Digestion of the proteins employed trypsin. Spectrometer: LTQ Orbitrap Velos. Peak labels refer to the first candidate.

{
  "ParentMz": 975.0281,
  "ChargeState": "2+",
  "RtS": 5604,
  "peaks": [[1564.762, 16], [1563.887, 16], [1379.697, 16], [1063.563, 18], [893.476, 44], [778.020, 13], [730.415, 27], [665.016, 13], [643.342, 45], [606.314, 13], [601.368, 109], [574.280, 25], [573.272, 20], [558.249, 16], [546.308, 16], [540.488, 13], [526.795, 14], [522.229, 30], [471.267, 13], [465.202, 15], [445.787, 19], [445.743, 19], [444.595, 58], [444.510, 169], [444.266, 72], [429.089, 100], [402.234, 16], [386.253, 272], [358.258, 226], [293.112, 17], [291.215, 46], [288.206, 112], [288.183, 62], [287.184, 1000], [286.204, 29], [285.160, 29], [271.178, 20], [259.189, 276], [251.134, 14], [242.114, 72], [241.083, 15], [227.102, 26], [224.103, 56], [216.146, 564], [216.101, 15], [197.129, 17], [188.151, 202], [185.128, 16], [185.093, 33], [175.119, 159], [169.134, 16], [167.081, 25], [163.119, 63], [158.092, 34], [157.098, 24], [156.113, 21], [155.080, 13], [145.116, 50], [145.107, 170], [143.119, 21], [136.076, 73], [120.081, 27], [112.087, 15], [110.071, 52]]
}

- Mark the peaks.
  y1 175.119, y2 288.206, y5 601.368, y6 730.415, y7 893.476, y9 1063.563, y13 1379.697, b1 216.146, b2 287.184, b3 386.253, y1-17 158.092, y2-17 271.178, a1 188.151, a2 259.189, a3 358.258, internal PS-28 157.098, internal PS-18 167.081, internal VP-28 169.134, internal PS 185.093, internal AL 185.128, internal VP 197.129, internal PSG-18 224.103, internal PSG 242.114, internal YE 293.112, imm R-17 112.087, imm Y 136.076

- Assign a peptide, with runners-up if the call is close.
  (+144.10)-AAVPSGASTGIYEALELR (confidence 0.99)

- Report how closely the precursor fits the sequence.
  Error in ppm: +1.5 (calculated m/z 975.0266).